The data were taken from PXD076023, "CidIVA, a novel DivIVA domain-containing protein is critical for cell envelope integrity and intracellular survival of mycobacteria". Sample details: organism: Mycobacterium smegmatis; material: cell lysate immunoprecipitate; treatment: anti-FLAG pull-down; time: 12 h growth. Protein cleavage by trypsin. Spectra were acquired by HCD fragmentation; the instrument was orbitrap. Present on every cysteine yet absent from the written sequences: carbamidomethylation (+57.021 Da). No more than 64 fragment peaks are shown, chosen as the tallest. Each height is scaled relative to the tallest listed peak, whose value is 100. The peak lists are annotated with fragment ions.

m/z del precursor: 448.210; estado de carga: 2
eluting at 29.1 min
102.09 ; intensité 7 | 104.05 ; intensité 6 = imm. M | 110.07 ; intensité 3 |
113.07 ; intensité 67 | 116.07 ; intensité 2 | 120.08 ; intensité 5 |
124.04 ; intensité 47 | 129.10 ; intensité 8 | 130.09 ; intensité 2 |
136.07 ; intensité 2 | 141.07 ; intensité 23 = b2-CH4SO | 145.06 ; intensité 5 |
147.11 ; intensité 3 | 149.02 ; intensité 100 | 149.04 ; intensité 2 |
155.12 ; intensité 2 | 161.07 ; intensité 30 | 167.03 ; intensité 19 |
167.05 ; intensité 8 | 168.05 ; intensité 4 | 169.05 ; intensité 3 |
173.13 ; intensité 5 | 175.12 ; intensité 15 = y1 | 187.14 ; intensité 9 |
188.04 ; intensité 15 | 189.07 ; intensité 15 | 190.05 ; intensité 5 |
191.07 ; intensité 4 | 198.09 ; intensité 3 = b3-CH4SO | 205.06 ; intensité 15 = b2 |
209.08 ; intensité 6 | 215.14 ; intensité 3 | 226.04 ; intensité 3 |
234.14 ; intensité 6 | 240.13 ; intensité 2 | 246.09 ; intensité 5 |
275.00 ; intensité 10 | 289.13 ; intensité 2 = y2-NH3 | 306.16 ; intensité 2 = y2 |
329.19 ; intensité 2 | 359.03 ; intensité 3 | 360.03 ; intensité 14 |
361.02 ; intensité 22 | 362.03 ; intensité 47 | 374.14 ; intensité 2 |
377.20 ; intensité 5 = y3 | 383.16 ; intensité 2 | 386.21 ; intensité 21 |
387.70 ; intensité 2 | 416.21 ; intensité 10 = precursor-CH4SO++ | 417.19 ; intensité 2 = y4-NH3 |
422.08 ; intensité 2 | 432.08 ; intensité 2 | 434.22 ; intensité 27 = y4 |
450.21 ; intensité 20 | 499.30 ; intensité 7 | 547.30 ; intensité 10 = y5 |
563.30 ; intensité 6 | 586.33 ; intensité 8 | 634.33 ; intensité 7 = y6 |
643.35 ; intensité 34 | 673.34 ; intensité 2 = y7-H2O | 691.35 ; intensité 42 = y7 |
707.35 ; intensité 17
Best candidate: GM(ox)GSLGAMR
Estimated probability: 99%
Not ruled out: none found
PTMs: oxidation on M2 | Formula: C34H62N12O12S2 | Calculated mass: 894.4052 Da | Intensity explained: 22% | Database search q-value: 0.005 | Neutral mass: 894.405 Da | Order not fixed by the main ion series: G1-M2